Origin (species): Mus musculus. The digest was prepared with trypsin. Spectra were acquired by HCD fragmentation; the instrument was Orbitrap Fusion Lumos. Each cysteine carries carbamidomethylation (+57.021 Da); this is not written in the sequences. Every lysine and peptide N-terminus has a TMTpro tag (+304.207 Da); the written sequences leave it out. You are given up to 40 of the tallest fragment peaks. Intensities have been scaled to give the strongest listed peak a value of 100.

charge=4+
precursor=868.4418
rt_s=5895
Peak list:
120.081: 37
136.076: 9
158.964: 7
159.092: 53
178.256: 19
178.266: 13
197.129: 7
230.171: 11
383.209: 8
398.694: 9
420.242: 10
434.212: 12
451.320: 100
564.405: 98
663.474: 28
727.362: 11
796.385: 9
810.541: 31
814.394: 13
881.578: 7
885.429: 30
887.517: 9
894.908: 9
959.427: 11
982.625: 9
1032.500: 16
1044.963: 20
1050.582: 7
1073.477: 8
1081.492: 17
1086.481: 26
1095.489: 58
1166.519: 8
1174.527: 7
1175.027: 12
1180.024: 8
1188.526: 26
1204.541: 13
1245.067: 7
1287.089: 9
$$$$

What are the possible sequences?
DGSYSAFGDQNGEREGNTWLTAFVLK
Reliability: 99%
Competing matches: none in contention

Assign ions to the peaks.
451.320 y1 | 564.405 y2 | 663.474 y3 | 810.541 y4 | 881.578 y5 | 982.625 y6 | 420.242 b1 | 727.362 b4 | 814.394 b5 | 885.429 b6 | 1032.500 b7 | 1204.541 b9 | 894.908 b14++ | 959.427 b15++ | 1044.963 b17++ | 1095.489 b18++ | 1188.526 b19++ | 1245.067 b20++ | 796.385 b5-H2O | 1086.481 b18-H2O++ | 1180.024 b19-NH3++ | 1287.089 b21-NH3++ | 120.081 F immonium | 136.076 Y immonium | 159.092 W immonium

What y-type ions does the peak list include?
y1, y2, y3, y4, y5 and y6.